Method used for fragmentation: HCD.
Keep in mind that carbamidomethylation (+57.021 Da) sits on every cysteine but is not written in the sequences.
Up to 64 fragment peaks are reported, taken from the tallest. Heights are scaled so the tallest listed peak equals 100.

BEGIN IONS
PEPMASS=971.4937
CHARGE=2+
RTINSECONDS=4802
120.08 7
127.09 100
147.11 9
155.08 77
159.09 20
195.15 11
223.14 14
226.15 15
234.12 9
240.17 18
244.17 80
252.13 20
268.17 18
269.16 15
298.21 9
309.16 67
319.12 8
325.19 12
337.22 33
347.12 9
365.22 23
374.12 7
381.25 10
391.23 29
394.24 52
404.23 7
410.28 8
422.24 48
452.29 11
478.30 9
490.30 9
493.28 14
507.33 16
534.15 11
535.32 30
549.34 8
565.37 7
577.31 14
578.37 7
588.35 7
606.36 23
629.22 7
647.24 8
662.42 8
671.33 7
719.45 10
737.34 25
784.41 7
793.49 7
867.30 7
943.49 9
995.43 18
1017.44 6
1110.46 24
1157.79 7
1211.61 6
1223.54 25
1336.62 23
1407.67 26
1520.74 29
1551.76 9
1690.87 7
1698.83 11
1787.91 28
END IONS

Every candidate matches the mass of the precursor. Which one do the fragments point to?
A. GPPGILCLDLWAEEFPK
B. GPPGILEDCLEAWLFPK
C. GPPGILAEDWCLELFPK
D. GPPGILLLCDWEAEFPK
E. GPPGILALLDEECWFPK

Choice E (GPPGILALLDEECWFPK). Matches (b and y ions) = 14 for A, 14 for B, 16 for C, 14 for D and 22 for E.

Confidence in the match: 99%
Peak assignments:
- imm(F), 120.08
- a2, 127.09
- y1, 147.11
- b2, 155.08
- imm(W), 159.09
- y2-H2O, 226.15
- b3-H2O, 234.12
- y2, 244.17
- b3, 252.13
- int. PGI, 268.17
- int. ILA, 298.21
- b4, 309.16
- int. CW-CO, 319.12
- int. CW, 347.12
- int. PPGI, 365.22
- int. DEE, 374.12
- int. PGIL, 381.25
- y3, 391.23
- a5, 394.24
- b5-H2O, 404.23
- b5, 422.24
- int. PGILA, 452.29
- int. PPGIL, 478.30
- a6, 507.33
- int. DEEC, 534.15
- b6, 535.32
- int. PPGILA, 549.34
- int. PGILAL, 565.37
- y4, 577.31
- a7, 578.37
- b7-H2O, 588.35
- b7, 606.36
- b8, 719.45
- y5, 737.34
- y7, 995.43
- y8, 1110.46
- y9, 1223.54
- y10, 1336.62
- y11, 1407.67
- y12, 1520.74
- b14, 1551.76
- y14, 1690.87
- b15, 1698.83
- y15, 1787.91